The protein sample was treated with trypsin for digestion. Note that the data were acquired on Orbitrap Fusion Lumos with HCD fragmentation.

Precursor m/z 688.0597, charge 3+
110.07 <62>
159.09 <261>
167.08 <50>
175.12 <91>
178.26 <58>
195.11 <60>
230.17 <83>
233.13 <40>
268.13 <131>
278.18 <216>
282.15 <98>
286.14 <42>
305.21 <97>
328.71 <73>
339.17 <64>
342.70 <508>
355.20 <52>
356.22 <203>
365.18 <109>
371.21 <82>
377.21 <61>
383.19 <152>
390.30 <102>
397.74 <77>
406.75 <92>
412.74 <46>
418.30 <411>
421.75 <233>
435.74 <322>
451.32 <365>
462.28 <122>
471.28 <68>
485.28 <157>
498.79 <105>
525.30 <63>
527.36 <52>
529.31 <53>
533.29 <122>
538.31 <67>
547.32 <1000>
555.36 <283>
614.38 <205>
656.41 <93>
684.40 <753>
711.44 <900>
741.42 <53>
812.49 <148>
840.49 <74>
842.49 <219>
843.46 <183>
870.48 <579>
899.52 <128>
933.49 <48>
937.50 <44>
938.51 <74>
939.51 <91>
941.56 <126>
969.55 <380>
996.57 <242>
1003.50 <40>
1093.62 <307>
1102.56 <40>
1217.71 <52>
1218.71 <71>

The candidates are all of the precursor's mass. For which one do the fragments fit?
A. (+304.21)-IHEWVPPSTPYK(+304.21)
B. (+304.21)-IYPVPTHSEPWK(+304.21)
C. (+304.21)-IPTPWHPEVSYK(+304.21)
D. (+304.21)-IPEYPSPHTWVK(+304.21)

The answer is A, (+304.21)-IHEWVPPSTPYK(+304.21).

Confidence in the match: almost certain
Explained peaks: 451.32 = y1 | 614.38 = y2 | 711.44 = y3 | 356.22 = y3++ | 812.49 = y4 | 406.75 = y4++ | 899.52 = y5 | 996.57 = y6 | 498.79 = y6++ | 1093.62 = y7 | 547.32 = y7++ | 418.30 = b1 | 555.36 = b2 | 278.18 = b2++ | 684.40 = b3 | 342.70 = b3++ | 870.48 = b4 | 435.74 = b4++ | 969.55 = b5 | 485.28 = b5++ | 397.74 = y4-H2O++ | 538.31 = y7-H2O++ | 390.30 = a1 | 527.36 = a2 | 656.41 = a3 | 842.49 = a4 | 941.56 = a5 | 195.11 = int. PP | 268.13 = int. PST-H2O | 282.15 = int. PPS | 286.14 = int. PST | 383.19 = int. PPST | 110.07 = immonium H | 159.09 = immonium W | 305.21 = tag ion